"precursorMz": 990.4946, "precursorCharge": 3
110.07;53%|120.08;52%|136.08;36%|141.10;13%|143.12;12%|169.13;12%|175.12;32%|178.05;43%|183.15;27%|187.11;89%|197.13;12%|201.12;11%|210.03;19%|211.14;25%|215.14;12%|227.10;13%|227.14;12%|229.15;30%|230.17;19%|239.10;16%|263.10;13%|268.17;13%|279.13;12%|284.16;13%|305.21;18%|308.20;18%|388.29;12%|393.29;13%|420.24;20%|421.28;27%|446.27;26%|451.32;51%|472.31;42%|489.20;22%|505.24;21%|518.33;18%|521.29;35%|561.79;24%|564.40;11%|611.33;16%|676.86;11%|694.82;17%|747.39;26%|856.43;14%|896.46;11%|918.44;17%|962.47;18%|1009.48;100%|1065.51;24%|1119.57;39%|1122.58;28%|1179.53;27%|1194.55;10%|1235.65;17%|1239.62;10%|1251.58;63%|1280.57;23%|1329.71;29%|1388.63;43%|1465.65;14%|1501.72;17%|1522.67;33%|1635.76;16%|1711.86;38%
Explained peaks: imm F = 120.08, y1 = 175.12, whole tag = 305.21, b1 = 420.24, y4 = 446.27, int PEFD = 489.20, b2 = 521.29, b4 = 747.39, y9 = 962.47, b6 = 1009.48, y11 = 1179.53, b8 = 1235.65, y12 = 1280.57, y15 = 1465.65, y16 = 1522.67, y17 = 1635.76
Peptide: (tmtpro)-N(deam)TPEFDILVIGGGATGC(cam)GC(cam)ALDAVTR (firm, 99%)
PTMs: a TMTpro tag on the N-terminus, deamidation on N1, carbamidomethylation on C17 and carbamidomethylation on C19
Formula: C120[13C]7H206N32[15N]2O43S2
Calculated monoisotopic mass: 2968.4595 Da
Precursor mass error: +0.8 ppm
Share of listed intensity explained: 30%
Backbone bonds with an ion: 13 of 25
From protein: Glycerol-3-phosphate dehydrogenase, mitochondrial (Gpd2, Q64521)
Precursor neutral mass: 2968.462 Da

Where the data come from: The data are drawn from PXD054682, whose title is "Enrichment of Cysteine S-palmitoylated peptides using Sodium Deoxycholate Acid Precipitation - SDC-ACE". Species listed for the study: Acyrthosiphon pisum and Mus musculus. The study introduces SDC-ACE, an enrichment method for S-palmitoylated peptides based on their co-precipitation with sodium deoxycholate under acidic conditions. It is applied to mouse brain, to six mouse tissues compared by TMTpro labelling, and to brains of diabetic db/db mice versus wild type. Sample conditions: material: tissue membrane protein fraction (pooled TMT mix of six tissues); tmt channels: kidney, heart, brain, liver, brown adipose tissue, white adipose tissue (2 replicates each), tissue mixture; extract: SDC-ACE enriched de-palmitoylated peptides; method: TMTpro labelling, high pH RP fractionation, Orbitrap Exploris 480, HCD; fraction: high pH fraction 04. The digest was prepared with trypsin. Dissociation method: HCD.